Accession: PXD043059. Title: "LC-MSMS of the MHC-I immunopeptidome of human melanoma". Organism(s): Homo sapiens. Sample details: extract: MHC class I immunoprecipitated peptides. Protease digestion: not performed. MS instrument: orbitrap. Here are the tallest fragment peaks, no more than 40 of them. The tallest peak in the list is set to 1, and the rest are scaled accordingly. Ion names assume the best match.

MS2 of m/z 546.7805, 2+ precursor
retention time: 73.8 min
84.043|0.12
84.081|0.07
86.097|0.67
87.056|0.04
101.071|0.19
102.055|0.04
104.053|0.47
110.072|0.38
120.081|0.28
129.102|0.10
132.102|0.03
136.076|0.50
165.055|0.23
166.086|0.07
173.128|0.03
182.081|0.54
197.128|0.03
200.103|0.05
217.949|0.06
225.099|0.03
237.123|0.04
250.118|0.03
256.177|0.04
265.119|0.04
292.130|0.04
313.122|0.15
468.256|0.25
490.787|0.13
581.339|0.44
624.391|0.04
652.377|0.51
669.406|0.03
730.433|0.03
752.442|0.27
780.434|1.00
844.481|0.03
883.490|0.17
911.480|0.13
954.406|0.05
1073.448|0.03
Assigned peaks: 780.434 b7, 86.097 imm L/I, 182.081 y1, 652.377 b6, 136.076 imm Y, 104.053 imm M, 581.339 b5, 752.442 a7, 468.256 b4, 101.071 imm Q, 313.122 y2, 911.480 b8, 84.043 imm Q-NH3, 200.103 int(AQ), 256.177 b2, 197.128 int(VP)
Proposed peptide: RVPDLAQMY - very strong
Mods: none | Elemental formula: C48H77N13O14S | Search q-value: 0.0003 | Protein match: Cullin-4A (CUL4A, Q13619) | Taxon: Homo sapiens | Observed mass: 1091.546 Da